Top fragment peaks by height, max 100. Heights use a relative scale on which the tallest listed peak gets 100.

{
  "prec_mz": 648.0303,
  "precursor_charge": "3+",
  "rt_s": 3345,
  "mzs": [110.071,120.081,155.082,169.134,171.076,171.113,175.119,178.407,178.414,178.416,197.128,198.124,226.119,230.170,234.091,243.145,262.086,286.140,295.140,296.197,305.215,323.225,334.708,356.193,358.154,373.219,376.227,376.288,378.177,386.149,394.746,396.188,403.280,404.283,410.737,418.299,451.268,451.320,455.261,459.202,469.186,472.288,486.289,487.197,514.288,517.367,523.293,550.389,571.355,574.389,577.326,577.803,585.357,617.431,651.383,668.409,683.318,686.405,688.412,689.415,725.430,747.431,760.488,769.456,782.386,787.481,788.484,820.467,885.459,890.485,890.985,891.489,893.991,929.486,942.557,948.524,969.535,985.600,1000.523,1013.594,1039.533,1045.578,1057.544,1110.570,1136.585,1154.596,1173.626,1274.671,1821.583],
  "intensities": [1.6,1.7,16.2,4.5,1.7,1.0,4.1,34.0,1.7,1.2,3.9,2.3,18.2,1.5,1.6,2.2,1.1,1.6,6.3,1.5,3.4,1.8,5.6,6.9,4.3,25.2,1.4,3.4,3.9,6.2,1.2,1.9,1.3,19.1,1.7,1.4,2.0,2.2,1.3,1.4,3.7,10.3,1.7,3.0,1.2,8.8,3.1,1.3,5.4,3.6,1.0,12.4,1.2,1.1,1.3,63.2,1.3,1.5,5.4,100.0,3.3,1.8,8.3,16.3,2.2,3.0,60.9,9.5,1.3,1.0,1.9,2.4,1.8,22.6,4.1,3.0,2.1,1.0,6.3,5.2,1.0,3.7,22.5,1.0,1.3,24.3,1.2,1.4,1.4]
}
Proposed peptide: (tmtpro)-VLGDVPGAC(cam)TPVVPTR (confidence 99%)
Calculated mass: 1941.0678 Da
Mass error: +0.6 ppm
Intensity explained: 79%
Backbone bonds with an ion: 14 of 15
Protein: Zinc finger HIT domain-containing protein 2 (ZNHIT2, Q9UHR6)
Protein positions: 180-195
Taxon: Homo sapiens
Precursor neutral mass: 1941.069 Da
Stretches of unproven order: P14-T15
Assigned peaks:
155.082,int PG
169.134,int VP-CO
171.113,int LG
175.119,y(1)
197.128,int VP
226.119,int PGA
234.091,int C(cam)T-CO
262.086,int C(cam)T
286.140,int LGD
296.197,int PVV
305.215,intact tag
334.708,y(6)++
356.193,y(3)-NH3
373.219,y(3)
376.227,y(7)-H2O++
376.288,a(1)
386.149,int PGAC(cam)
404.283,b(1)
455.261,y(4)-NH3
472.288,y(4)
487.197,int PGAC(cam)T
517.367,b(2)
571.355,y(5)
574.389,b(3)
577.803,y(11)++
651.383,y(6)-NH3
668.409,y(6)
689.415,b(4)
760.488,a(5)
769.456,y(7)
788.484,b(5)
929.486,y(8)
942.557,b(7)
985.600,a(8)
1000.523,y(9)
1013.594,b(8)
1039.533,y(10)-H2O
1057.544,y(10)
1136.585,y(11)-H2O
1154.596,y(11)
1173.626,b(9)
1274.671,b(10)

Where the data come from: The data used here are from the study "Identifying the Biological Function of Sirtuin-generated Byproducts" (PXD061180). The sample analysed here came from Homo sapiens. Conditions of this sample: strain: HCT116; material: cell lysate; extract: soluble fraction after 48-58 °C heat gradient; multiplexed treatments: water control, O-acetyl-ADP-ribose, ADP-ribose, nicotinamide, NAD, AMP (1 mM each). The digest was prepared with trypsin. Which instrument and fragmentation? Orbitrap Fusion Lumos and HCD.